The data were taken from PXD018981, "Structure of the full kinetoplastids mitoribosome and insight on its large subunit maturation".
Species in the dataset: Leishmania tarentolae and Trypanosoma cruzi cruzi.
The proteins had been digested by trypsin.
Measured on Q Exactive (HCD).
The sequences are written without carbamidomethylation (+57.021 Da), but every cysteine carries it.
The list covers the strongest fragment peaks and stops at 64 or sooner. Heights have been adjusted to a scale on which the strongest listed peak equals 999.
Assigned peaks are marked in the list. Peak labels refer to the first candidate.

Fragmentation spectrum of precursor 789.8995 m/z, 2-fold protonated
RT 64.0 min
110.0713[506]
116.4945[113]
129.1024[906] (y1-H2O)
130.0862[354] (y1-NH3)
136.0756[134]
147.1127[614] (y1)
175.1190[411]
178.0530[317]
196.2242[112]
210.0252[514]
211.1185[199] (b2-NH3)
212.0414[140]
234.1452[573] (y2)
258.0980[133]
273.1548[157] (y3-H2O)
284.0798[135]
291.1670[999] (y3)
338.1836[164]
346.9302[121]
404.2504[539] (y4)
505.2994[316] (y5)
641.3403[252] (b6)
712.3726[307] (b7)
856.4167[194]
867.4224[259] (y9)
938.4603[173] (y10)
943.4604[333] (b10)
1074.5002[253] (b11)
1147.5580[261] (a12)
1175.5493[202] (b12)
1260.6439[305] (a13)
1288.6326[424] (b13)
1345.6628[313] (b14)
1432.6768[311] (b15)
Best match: ARDALNAGSSMTLGSK, probability 99%
Modified residues: none; Calculated monoisotopic mass: 1577.7832 Da; Explained intensity: 73%; Cleavages seen: 8 of 15; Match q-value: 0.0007; Protein's organism: Leishmania tarentolae; Precursor neutral mass: 1577.784 Da; Cleavage: one end was not made by the enzyme; Residues the ladder does not order: A1-N6, G8-S10